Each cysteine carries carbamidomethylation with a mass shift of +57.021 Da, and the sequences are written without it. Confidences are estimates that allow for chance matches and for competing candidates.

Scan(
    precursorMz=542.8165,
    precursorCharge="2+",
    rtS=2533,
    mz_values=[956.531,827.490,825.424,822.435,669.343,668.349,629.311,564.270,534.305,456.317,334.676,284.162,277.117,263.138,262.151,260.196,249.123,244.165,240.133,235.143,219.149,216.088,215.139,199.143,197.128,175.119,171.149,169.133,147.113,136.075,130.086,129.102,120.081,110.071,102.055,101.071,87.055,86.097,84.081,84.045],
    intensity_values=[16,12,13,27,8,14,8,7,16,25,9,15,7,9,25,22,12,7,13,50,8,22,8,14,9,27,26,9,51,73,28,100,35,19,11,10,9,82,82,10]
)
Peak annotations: imm E-H2O 84.045; imm K-NH3 84.081; imm L/I 86.097; imm E 102.055; y1-H2O 129.102; y1-NH3 130.086; y1 147.113; b2-H2O 240.133; y2 260.196; y4 456.317; parent-NH3^2 534.305; b5 629.311; b7 825.424; y7 827.490; y8 956.531
Potential peptides:
1. KEELEPVLK [secure, 99%]
Error: +0.8 ppm
Share of listed intensity explained: 52%
Neutral mass: 1083.618 Da
Residues the ladder does not order: E3-E5, P6-V7

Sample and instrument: Protein digestion was performed with trypsin. The peptide ions were fragmented by HCD; the mass spectrometer was Q Exactive HF-X.